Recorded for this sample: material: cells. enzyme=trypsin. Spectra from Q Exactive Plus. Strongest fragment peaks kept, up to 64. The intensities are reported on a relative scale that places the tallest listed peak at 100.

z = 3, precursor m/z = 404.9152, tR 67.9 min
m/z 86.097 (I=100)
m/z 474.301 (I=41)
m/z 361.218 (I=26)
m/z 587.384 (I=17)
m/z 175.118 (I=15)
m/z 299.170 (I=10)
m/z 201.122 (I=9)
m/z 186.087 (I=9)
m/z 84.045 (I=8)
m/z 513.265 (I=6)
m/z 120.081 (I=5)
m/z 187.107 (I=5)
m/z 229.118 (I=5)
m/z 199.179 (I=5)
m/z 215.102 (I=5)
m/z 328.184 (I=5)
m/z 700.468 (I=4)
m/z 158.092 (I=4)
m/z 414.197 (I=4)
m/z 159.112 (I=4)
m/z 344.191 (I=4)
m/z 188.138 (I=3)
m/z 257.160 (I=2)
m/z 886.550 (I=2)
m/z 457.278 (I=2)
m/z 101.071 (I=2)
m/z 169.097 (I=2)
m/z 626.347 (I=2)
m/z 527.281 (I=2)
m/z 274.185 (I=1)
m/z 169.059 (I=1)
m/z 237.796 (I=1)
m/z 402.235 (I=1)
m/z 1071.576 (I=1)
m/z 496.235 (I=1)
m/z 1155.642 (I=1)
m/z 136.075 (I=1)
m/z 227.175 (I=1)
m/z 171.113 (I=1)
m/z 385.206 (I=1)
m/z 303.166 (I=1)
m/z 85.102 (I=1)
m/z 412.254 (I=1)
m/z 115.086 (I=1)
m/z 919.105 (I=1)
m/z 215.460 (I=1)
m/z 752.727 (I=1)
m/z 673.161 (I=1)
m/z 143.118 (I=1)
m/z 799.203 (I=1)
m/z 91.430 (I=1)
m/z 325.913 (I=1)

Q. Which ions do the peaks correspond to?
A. 84.045 imm Q-17, 86.097 imm L/I, 101.071 imm Q, 143.118 internal IG-28, 158.092 y1-17, 171.113 internal IG, 175.118 y1, 186.087 internal GQ, 187.107 a2, 199.179 internal IL-28, 201.122 internal IS, 215.102 b2, 227.175 internal IL, 229.118 internal DI, 257.160 y2-17, 274.185 y2, 299.170 internal IGQ, 328.184 b3, 344.191 y3-17, 361.218 y3, 385.206 b4, 412.254 internal IGQI, 414.197 internal DIGQ, 457.278 y4-17, 474.301 y4, 496.235 b5-17, 513.265 b5, 587.384 y5, 626.347 b6, 700.468 y6

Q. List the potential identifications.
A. VDIGQILISVR 99%

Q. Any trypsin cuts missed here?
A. It has none.

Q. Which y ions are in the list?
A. y1, y2, y3, y4, y5 and y6.

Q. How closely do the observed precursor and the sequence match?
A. Theoretical m/z 404.9152; mass error 0.0 ppm.

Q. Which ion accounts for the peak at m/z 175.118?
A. The peak at m/z 175.118 is the ion y1, which here means the last residue (R), charge 1+.